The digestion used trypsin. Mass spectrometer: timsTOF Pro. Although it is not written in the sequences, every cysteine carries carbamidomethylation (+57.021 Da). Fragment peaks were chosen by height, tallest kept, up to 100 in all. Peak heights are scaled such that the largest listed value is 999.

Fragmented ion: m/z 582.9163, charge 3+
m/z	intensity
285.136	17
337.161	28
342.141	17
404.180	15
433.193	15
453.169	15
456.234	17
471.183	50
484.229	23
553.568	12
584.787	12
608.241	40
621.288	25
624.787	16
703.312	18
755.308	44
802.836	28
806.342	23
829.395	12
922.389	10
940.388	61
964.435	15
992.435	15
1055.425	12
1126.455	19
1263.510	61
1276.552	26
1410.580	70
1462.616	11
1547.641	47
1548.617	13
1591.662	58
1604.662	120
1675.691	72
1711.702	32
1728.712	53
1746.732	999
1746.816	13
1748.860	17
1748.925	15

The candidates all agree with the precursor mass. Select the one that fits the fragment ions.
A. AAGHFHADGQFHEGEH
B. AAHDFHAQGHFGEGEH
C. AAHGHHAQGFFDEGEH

A - AAGHFHADGQFHEGEH. Count the b and y ions that match: 22 for A, 9 for B and 11 for C.

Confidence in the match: firm
Peak identities: p 1746.732, y14 1604.662, y15 1675.691, y12 1410.580, y8 940.388, y11 1263.510, b15 1591.662, y4 471.183, y13 1547.641, y6 755.308, y5 608.241, y14++ 802.836, b4 337.161, b12 1276.552, b6 621.288, b5 484.229, y10 1126.455, b13++ 703.312, y3 342.141, int(HF) 285.136, a5 456.234, a10 964.435, b10 992.435, b8++ 404.180, y4-H2O 453.169, y9 1055.425, b14 1462.616, y8-H2O 922.389